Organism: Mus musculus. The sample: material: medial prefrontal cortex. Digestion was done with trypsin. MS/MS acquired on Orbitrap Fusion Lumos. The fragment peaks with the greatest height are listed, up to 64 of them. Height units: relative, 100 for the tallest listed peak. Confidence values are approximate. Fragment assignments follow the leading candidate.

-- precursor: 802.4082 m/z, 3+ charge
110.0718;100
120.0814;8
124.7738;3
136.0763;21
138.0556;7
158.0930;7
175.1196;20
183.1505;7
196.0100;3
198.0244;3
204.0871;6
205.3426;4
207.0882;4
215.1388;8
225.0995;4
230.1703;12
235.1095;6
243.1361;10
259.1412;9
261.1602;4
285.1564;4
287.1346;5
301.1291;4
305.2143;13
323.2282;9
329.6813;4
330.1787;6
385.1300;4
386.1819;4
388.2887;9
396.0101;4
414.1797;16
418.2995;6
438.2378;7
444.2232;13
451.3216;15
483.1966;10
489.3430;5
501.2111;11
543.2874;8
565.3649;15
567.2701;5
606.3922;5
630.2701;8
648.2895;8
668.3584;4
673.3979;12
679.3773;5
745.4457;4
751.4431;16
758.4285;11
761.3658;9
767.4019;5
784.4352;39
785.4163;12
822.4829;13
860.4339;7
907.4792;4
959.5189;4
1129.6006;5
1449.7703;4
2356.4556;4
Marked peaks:
H immonium 110.0718
F immonium 120.0814
Y immonium 136.0763
int(HS-H2O) 207.0882
int(HS) 225.0995
int(SF) 235.1095
int(FL) 261.1602
int(YH) 301.1291
whole tag 305.2143
int(SC[+57.0215]H) 385.1300
a3+ 386.1819
b3+ 414.1797
y1+ 451.3216
b4-H2O+ 483.1966
b4+ 501.2111
y2+ 565.3649
b5-H2O+ 630.2701
y3+ 751.4431
b6+ 761.3658
y4+ 822.4829
b7+ 860.4339
Hits:
- [+42.0106]-AYHSFLVEPISC[+57.0215]HAWNK[+304.2071] (0.99)
Molecular formula: C105[13C]7H162N26[15N]2O29S; Monoisotopic mass: 2404.1959 Da; Matched intensity: 49%; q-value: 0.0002; Precursor neutral mass: 2404.203 Da